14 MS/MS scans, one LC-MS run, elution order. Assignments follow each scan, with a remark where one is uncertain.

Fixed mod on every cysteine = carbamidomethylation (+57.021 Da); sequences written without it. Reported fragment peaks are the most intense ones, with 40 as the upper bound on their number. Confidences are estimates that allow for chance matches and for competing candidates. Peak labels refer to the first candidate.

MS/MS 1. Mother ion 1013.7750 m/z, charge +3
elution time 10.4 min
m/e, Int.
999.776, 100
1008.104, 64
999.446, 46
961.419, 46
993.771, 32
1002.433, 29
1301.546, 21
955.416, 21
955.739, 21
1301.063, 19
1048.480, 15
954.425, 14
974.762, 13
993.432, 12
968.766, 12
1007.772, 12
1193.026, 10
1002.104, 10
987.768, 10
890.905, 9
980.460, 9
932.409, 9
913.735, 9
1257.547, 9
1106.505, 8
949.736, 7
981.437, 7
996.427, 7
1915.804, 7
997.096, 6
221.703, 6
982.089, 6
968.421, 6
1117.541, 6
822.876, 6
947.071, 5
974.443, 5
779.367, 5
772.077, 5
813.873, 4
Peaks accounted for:
1117.54,y10
890.91,y17²⁺
1048.48,y20²⁺
1193.03,y23²⁺
1257.55,y24²⁺
1301.06,y25²⁺
932.41,y27³⁺
961.42,b19²⁺
813.87,y16-NH3²⁺
1007.77,precursor-NH3³⁺
1008.10,precursor-NH3³⁺ iso1
Shortlist: {"RSGHSESSDSEVHSGGSHTHSGHTHSQAR picked at isotope +1": "90%"}
Molecular formula: C118H180N48O48
Measured neutral mass: 3038.303 Da (M+1 peak)

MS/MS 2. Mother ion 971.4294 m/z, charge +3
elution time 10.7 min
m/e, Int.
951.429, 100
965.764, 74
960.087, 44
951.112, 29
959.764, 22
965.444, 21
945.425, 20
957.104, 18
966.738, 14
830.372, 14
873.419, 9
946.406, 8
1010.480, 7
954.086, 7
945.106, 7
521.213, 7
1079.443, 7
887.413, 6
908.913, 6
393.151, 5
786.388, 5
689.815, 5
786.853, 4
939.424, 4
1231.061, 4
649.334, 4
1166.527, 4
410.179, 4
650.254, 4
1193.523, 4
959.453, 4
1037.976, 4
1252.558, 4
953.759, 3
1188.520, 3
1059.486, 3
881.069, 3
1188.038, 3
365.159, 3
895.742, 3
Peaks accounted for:
649.33,y6
786.39,y7
873.42,y8
1010.48,y9
689.82,y13²⁺
786.85,y15²⁺
830.37,y16²⁺
908.91,y17²⁺
1059.49,y20²⁺
1188.04,y22²⁺
410.18,b4
393.15,b4-NH3
521.21,b5-NH3
650.25,b6-NH3
1079.44,b10-NH3
965.76,precursor-NH3³⁺
Shortlist: {"QGSHQEQSVDR[Deamidated]SGHSGSHHSHTTSQGR": "40%"}
Measured neutral mass: 2911.266 Da

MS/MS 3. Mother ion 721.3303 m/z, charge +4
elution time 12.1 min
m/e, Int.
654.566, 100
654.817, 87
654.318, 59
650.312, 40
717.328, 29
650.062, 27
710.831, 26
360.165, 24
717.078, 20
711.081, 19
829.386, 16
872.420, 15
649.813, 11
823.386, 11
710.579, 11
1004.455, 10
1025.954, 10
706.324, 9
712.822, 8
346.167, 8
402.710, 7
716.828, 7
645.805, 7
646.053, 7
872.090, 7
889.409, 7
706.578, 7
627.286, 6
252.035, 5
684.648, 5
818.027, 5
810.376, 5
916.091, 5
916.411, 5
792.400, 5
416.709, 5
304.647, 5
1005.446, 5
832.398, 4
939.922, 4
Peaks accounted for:
792.40,y7
810.38,y15²⁺
889.41,y17²⁺
939.92,y18²⁺
1025.95,y20²⁺
829.39,y24³⁺
360.17,b7²⁺
832.40,b8
416.71,b8²⁺
1004.46,b10
716.83,precursor-H2O⁴⁺
717.08,precursor-NH3⁴⁺
717.33,precursor-NH3⁴⁺ iso1
Shortlist: {"HGTTHGQIGDTTGHSHSGHGQSTQ[Deamidated]RGSR": "15%", "HGTTHGQIGDTTGHSHSGHGQSTQR[Deamidated]GSR": "10%", "HGTTHGQIGDTTGHSHSGHGQ[Deamidated]STQRGSR": "5%"}
Measured neutral mass: 2881.292 Da

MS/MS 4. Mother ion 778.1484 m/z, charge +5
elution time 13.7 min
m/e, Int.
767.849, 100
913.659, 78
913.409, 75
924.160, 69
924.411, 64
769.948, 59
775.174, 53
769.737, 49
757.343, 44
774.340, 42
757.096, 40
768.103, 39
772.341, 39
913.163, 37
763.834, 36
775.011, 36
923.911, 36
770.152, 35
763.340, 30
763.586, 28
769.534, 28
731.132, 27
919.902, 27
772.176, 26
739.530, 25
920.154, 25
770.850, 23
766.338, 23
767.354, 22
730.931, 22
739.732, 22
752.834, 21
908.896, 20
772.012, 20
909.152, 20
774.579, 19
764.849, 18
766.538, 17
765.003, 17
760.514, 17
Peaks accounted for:
772.01,y22³⁺
913.41,b27³⁺
774.34,precursor-NH3⁵⁺
772.34,y22³⁺ iso1
Shortlist: {"GHPGSSRGGRQGYHHEHSVDSSGHSGSHHSHTTSQGR picked at isotope +2": "25%", "GHPGSSRGGRQ[Deamidated]GYHHEHSVDSSGHSGSHHSHTTSQGR picked at isotope +1": "10%", "GHPGSSRGGRQGYHHEHSVDSSGHSGSHHSHTTSQ[Deamidated]GR picked at isotope +1": "5%"}
Measured neutral mass: 3885.706 Da (M+2 peak)

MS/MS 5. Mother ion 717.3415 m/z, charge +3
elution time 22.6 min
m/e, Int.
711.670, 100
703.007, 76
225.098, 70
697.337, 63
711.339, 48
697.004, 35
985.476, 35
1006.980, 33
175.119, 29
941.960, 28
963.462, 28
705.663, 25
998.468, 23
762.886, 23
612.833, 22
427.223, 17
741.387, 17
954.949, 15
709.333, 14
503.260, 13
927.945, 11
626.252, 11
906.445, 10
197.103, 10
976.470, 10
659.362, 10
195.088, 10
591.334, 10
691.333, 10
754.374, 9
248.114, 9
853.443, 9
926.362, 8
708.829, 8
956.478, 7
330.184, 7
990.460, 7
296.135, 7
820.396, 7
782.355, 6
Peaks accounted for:
175.12,y1
659.36,y6
330.18,y6²⁺
853.44,y8
427.22,y8²⁺
612.83,y11²⁺
762.89,y14²⁺
820.40,y15²⁺
927.95,y17²⁺
963.46,y18²⁺
1006.98,y19²⁺
225.10,b2
296.14,b3
626.25,b6
926.36,b9
754.37,y14-NH3²⁺
954.95,y18-NH3²⁺
998.47,y19-NH3²⁺
197.10,a2
711.34,precursor-H2O³⁺
711.67,precursor-NH3³⁺
195.09,internal GH
Shortlist: {"HSASQDGQDTIR[Deamidated]GHPGSSRR": "40%"}
Measured neutral mass: 2149.003 Da

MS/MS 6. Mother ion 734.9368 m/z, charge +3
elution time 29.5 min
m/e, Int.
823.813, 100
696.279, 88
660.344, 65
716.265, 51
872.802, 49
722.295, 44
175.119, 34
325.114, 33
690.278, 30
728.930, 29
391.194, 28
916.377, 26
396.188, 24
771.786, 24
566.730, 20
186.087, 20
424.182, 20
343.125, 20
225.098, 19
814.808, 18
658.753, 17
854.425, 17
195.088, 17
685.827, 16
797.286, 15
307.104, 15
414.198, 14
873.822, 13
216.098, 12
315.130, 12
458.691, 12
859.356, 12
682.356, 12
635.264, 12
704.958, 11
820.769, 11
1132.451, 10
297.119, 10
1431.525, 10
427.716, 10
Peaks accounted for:
175.12,y1
391.19,y3
635.26,y5
722.30,y6
859.36,y7
916.38,y8
458.69,y8²⁺
1132.45,y10
566.73,y10²⁺
872.80,y15²⁺
186.09,b2
658.75,y12-H3PO4²⁺
1431.53,y13-H3PO4
716.27,y13-H3PO4²⁺
820.77,y14-NH3²⁺
823.81,y15-H3PO4²⁺
343.13,b4-NH3
728.93,precursor-H2O³⁺
195.09,internal GH
216.10,internal SQ
225.10,internal HS
Shortlist: {"QGSSVSQDS[Phospho]DSEGHSEDSER": "98%"}
Molecular formula: C79H124N27O45P
Measured neutral mass: 2201.789 Da

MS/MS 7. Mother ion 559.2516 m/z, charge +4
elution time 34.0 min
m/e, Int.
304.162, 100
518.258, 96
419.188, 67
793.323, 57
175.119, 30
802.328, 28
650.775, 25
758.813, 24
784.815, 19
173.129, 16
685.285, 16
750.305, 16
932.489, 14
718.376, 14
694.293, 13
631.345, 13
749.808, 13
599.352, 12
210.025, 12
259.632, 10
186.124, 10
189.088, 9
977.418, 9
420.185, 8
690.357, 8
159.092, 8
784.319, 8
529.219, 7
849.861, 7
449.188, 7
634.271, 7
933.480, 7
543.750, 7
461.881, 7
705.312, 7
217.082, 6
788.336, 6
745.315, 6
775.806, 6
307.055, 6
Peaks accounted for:
175.12,y1
304.16,y2
419.19,y3
518.26,y4
259.63,y4²⁺
631.35,y5
718.38,y6
449.19,b4
634.27,b6
705.31,b7
977.42,b10
650.78,b13²⁺
694.29,b14²⁺
758.81,b15²⁺
802.33,b16²⁺
685.29,b14-H2O²⁺
749.81,b15-H2O²⁺
750.31,b15-NH3²⁺
793.32,b16-H2O²⁺
849.86,b17-H2O²⁺
189.09,internal ES-CO
217.08,internal ES
Shortlist: {"GHTH[Oxidation]GQAGSQHGESESIVDER": "35%", "GH[Oxidation]THGQAGSQHGESESIVDER": "35%"}
Measured neutral mass: 2232.977 Da

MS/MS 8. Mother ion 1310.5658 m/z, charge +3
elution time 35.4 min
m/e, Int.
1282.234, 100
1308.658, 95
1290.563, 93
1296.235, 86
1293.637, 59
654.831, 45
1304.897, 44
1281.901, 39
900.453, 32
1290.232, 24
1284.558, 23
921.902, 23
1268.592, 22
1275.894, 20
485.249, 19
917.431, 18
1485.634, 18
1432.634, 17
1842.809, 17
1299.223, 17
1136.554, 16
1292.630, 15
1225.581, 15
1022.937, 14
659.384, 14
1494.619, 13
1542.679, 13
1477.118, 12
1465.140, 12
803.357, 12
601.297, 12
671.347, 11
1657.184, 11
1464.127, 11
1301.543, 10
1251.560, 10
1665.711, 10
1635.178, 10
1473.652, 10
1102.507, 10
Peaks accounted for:
485.25,y5
671.35,y7
900.45,y9
1102.51,y11
1432.63,y14
1842.81,y18
921.90,y18²⁺
1022.94,y20²⁺
1485.63,y30²⁺
601.30,b7
803.36,b9
1301.54,y27-H2O²⁺
1477.12,y30-NH3²⁺
1292.63,b13-NH3
1293.64,b13-NH3 iso1
Shortlist: {"GQASSAVSDRGHRGSSGSQ[Deamidated]ASDSEGHSENSDTQSVSGHGK picked at isotope +1": "65%", "GQASSAVSDRGHRGSSGSQASDSEGHSENSDTQSVSGHGK picked at isotope +2": "20%"}
Measured neutral mass: 3928.676 Da (M+1 peak)

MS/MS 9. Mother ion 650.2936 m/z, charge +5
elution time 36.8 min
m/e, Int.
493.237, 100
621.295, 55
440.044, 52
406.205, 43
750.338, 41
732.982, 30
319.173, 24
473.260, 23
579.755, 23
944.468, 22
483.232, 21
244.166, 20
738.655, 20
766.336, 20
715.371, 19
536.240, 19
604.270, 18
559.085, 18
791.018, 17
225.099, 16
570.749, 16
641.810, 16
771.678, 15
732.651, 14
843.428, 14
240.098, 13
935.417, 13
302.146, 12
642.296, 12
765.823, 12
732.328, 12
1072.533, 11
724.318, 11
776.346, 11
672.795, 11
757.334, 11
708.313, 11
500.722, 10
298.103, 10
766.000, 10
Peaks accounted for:
319.17,y3
406.21,y4
493.24,y5
621.30,y6
750.34,y7
935.42,y9
225.10,b2
302.15,y3-NH3
604.27,y6-NH3
732.33,y7-H2O
570.75,b11-NH3²⁺
Shortlist: {"HSGSRHHEAASWADSSRHSQ[Deamidated]VGQEQSSGSR picked at isotope +1": "45%", "HSGSRHHEAASWADSSRHSQVGQEQSSGSR picked at isotope +2": "15%"}
Measured neutral mass: 3246.432 Da (M+1 peak)

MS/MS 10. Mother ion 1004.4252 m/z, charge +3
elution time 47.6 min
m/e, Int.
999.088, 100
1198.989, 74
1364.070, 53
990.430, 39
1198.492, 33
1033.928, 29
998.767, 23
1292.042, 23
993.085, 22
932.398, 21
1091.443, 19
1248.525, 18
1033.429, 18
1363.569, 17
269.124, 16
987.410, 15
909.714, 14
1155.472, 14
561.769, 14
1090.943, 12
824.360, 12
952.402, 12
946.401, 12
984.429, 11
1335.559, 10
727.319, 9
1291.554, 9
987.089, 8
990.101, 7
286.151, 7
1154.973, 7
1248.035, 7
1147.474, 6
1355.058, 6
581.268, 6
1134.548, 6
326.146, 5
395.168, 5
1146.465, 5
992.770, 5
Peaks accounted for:
561.77,y10²⁺
727.32,y13²⁺
824.36,y15²⁺
932.40,y17²⁺
1033.43,y19²⁺
1090.94,y20²⁺
1154.97,y21²⁺
1198.49,y22²⁺
1248.04,y23²⁺
1291.55,y24²⁺
1363.57,y26²⁺
286.15,b2
1146.47,y21-NH3²⁺
1355.06,y26-NH3²⁺
269.12,b2-NH3
326.15,b3-NH3
998.77,precursor-NH3³⁺
1033.93,y19²⁺ iso1
1091.44,y20²⁺ iso1
1155.47,y21²⁺ iso1
1198.99,y22²⁺ iso1
1364.07,y26²⁺ iso1
Shortlist: {"R[Deamidated]QGSSVSQDSDSEGHSEDSERWSGSASR": "90%"}
Molecular formula: C116H179N41O54
Measured neutral mass: 3010.254 Da

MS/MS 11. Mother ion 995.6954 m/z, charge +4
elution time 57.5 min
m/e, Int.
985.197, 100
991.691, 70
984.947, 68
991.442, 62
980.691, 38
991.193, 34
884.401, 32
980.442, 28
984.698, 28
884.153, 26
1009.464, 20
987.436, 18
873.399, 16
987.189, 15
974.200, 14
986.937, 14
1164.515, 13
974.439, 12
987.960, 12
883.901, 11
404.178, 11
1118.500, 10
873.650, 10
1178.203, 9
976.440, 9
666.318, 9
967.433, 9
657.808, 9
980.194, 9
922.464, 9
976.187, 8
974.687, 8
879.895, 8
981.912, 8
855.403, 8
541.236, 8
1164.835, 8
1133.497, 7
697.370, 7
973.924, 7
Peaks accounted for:
922.46,y7
1009.46,y19²⁺
1178.20,y33³⁺
883.90,b16²⁺
657.81,y11-H2O²⁺
879.90,y16-H2O²⁺
884.40,b16²⁺ iso1
Shortlist: {"DSSRHSTSQEGQDTIHGHPGSSSGGRQ[Deamidated]GSHYEQLVDR picked at isotope +2": "35%"}
Measured neutral mass: 3978.752 Da (M+2 peak)

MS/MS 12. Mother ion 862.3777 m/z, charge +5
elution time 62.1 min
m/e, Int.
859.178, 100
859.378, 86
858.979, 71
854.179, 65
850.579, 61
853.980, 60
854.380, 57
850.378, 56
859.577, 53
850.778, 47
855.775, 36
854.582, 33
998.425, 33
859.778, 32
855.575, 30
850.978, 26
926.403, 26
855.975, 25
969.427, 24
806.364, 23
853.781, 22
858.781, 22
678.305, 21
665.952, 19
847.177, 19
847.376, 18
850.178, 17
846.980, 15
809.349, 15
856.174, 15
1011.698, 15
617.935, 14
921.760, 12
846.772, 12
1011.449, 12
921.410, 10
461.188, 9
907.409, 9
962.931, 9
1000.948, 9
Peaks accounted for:
678.31,y6
806.36,y7
969.43,y8
809.35,y14²⁺
926.40,y16²⁺
617.94,y16³⁺
998.43,y18²⁺
665.95,y18³⁺
461.19,b4
858.78,precursor-H2O⁵⁺
858.98,precursor-NH3⁵⁺
859.18,precursor-NH3⁵⁺ iso1
859.38,precursor-NH3⁵⁺ iso2
859.58,precursor-NH3⁵⁺ iso3
Shortlist: {"EHGHFSSLSQ[Deamidated]DSAYHSGIQSRGSPHSSSSYHYQSEGTER": "20%", "EHGHFSSLSQDSAYHSGIQ[Deamidated]SRGSPHSSSSYHYQSEGTER": "20%", "EHGHFSSLSQDSAYHSGIQSRGSPHSSSSYHYQSEGTER picked at isotope +1": "20%"}
Measured neutral mass: 4306.852 Da

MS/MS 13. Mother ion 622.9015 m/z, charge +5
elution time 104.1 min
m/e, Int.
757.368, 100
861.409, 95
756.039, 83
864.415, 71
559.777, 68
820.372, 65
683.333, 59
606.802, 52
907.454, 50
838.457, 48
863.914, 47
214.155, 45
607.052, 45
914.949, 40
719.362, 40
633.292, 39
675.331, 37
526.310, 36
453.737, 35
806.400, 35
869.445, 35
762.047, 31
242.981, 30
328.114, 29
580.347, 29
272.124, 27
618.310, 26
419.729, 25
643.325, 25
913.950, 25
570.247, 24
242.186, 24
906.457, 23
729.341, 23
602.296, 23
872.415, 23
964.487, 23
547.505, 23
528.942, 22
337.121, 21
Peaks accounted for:
526.31,y4
869.45,y7
683.33,y11²⁺
806.40,y13²⁺
863.91,y14²⁺
872.42,b15²⁺
580.35,b5-NH3
907.45,b8-NH3
453.74,b8-H2O²⁺
559.78,b10-H2O²⁺
633.29,b11-H2O²⁺
214.16,a2
328.11,internal PDD
864.42,y14²⁺ iso1
Shortlist: {"QILKNPDDPDM[Oxidation]VDVFMDHLDIDHNKK picked at isotope +2": "45%", "QILKNPDDP[Oxidation]DMVDVFMDHLDIDHNKK picked at isotope +2": "10%"}
Measured neutral mass: 3109.471 Da (M+2 peak)

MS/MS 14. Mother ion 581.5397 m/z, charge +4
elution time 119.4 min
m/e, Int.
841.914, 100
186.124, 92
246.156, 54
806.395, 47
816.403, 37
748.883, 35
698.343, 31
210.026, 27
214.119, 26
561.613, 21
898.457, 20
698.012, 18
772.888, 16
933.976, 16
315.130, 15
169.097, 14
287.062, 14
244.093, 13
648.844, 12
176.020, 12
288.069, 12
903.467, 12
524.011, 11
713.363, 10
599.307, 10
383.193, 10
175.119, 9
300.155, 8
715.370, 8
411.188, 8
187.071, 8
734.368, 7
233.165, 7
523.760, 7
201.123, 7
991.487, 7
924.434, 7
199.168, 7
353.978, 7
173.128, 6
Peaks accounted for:
175.12,y1
246.16,y2
648.84,y11²⁺
713.36,y12²⁺
748.88,y13²⁺
806.40,y14²⁺
841.91,y15²⁺
561.61,y15³⁺
898.46,y16²⁺
599.31,y16³⁺
933.98,y17²⁺
991.49,y18²⁺
214.12,b2
186.12,a2
187.07,internal DA
244.09,internal QD
300.16,internal DAI
315.13,internal QDA
Shortlist: {"NVQDAIADAEQRGEH[Oxidation]ALKDAR": "60%"}
Measured neutral mass: 2322.130 Da

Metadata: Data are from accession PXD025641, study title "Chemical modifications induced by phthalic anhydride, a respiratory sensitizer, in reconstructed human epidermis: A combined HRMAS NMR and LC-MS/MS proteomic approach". The analysed material came from Homo sapiens. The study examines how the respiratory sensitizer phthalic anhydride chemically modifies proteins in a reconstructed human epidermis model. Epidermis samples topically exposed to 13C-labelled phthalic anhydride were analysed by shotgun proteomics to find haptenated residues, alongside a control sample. Experimental condition: material: reconstructed human epidermis. The peptides result from digestion with trypsin. Instrument of acquisition: Q Exactive HF.